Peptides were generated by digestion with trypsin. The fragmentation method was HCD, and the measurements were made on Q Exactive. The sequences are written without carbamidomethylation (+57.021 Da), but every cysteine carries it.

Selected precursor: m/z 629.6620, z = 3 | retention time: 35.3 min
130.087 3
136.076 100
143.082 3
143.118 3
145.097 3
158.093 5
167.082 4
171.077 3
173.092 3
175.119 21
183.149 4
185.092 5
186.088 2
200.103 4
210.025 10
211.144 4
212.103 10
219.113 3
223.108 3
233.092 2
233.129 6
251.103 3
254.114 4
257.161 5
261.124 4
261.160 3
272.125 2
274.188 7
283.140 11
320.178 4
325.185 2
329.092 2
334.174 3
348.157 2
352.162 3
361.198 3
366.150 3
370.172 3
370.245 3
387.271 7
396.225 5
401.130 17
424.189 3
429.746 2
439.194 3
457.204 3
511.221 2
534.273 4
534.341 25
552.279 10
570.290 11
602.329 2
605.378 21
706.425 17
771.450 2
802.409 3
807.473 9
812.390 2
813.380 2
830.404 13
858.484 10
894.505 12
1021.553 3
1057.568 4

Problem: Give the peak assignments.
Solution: y(1) (175.12), y(2) (274.19), y(3) (387.27), y(4) (534.34), y(5) (605.38), y(6) (706.43), y(7) (807.47), y(8) (894.51), y(9) (1057.57), b(2) (211.14), b(3) (325.19), b(4) (396.23), b(6) (570.29), b(8) (830.40), y(1)-NH3 (158.09), y(2)-NH3 (257.16), y(3)-NH3 (370.25), b(6)-H2O (552.28), b(8)-H2O (812.39), b(8)-NH3 (813.38), a(2) (183.15), a(8) (802.41), int. TA-CO (145.10), int. SP-H2O (167.08), int. TA (173.09), int. SP (185.09), int. NA (186.09), int. PN (212.10), int. AF (219.11), int. YS-CO (223.11), int. YS-H2O (233.09), int. PY-CO (233.13), int. YS (251.10), int. SSP-H2O (254.11), int. PY (261.12), int. FL (261.16), int. SSP (272.13), int. PNA (283.14), int. SPY (348.16), int. PNAS (370.17), int. PYY (424.19), int. PNASS (457.20), int. SPYY (511.22), immonium Y (136.08)

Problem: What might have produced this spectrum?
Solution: LPNASSPYYSTTAFLVR, secure

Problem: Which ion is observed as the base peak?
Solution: Assignment for m/z 136.076: immonium Y, i.e. the immonium ion of tyrosine.

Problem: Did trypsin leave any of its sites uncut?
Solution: No.

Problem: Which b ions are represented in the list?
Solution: b2, b3, b4, b6 and b8.

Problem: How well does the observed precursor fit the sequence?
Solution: Compared with the calculated m/z (629.6597), the error amounts to +3.6 ppm.